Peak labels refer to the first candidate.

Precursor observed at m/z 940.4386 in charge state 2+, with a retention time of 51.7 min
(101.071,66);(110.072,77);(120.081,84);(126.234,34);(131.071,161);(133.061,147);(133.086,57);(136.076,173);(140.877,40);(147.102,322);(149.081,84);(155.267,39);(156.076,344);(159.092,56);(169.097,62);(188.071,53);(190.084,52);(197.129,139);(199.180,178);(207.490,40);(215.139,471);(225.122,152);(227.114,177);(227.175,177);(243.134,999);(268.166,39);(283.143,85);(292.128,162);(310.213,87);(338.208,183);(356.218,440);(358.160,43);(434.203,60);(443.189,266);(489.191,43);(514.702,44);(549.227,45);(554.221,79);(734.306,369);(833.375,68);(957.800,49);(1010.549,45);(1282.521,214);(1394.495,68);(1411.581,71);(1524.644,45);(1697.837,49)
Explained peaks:
156.076 y1
227.114 y2
443.189 y4
734.306 y6
833.375 y7
1282.521 y11
1411.581 y12
1524.644 y13
243.134 b2
356.218 b3
554.221 y5-NH3
225.122 b2-H2O
338.208 b3-H2O
215.139 a2
199.180 internal LL-CO
227.175 internal LL
292.128 internal YQ
358.160 internal LED
434.203 internal GYNV
101.071 Imm-Q
110.072 Imm-H
136.076 Imm-Y
Sequence: ELLLEDGYNVYQSEAH [confident, 99%]
Mods: none | Molecular formula: C83H122N20O30 | Theoretical neutral mass: 1878.8636 Da | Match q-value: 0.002 | Observed mass: 1878.863 Da | Order taken from the database: E1-L2, D6-N9, Y11-Q12, S13-E14

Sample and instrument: Proteins were subjected to digestion with trypsin. Measured on Q Exactive HF.